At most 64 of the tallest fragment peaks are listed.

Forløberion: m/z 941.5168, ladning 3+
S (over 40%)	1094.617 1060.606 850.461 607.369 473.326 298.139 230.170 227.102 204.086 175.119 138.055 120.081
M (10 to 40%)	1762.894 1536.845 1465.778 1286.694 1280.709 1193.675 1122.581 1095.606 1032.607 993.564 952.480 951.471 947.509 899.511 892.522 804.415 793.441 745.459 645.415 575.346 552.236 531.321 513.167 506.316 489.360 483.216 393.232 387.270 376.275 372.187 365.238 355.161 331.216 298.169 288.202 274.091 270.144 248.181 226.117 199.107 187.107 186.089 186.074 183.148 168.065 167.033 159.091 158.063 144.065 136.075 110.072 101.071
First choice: [TMT6plex]-YLTWGPLPEAGQSVTTFAVTSVLR 0.99
PTMs: a TMT 6/10/11-plex tag on the N-terminus
Formula: C128[13C]4H205N30[15N]O37
Theoretical neutral mass: 2821.5217 Da
Error: +2.4 ppm
Explained intensity: 68%
Bond coverage: 19 of 23
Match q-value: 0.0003
Measured neutral mass: 2821.529 Da
Residues whose order the peaks leave open: P8-E9, G11-Q12, A18-V19, T20-S21
Interpreted peaks: 175.119 (y_1); 288.202 (y_2); 387.270 (y_3); 575.346 (y_5); 745.459 (y_7); 892.522 (y_8); 993.564 (y_9); 1094.617 (y_10); 1193.675 (y_11); 1280.709 (y_12); 1465.778 (y_14); 1536.845 (y_15); 393.232 (b_1); 506.316 (b_2); 607.369 (b_3); 793.441 (b_4); 850.461 (b_5); 947.509 (b_6); 1060.606 (b_7); 1286.694 (b_9); 365.238 (a_1); 1032.607 (a_7); 187.107 (int(SV)); 199.107 (int(PE-CO)); 227.102 (int(PE)); 298.139 (int(PEA)); 355.161 (int(PEAG)); 372.187 (int(GQSV)); 483.216 (int(PEAGQ)); 101.071 (immonium Q); 120.081 (immonium F); 136.075 (immonium Y); 159.091 (immonium W); 230.170 (cleaved tag)

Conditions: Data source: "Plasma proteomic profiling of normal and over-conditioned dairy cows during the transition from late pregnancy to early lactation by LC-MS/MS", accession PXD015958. Organism of origin: Bos taurus. The study asks how the plasma proteome of dairy cows changes during the transition from late pregnancy to early lactation, and whether it differs between over-conditioned (high body condition score) and normal cows. Plasma from 5 cows per group at days -49, +7 and +21 relative to calving was measured by TMT 10plex quantitative proteomics, with a pooled internal standard in each plex. Sample conditions: strain: Holstein; material: blood plasma. Protein cleavage by trypsin. Instrument of acquisition: Q Exactive Plus.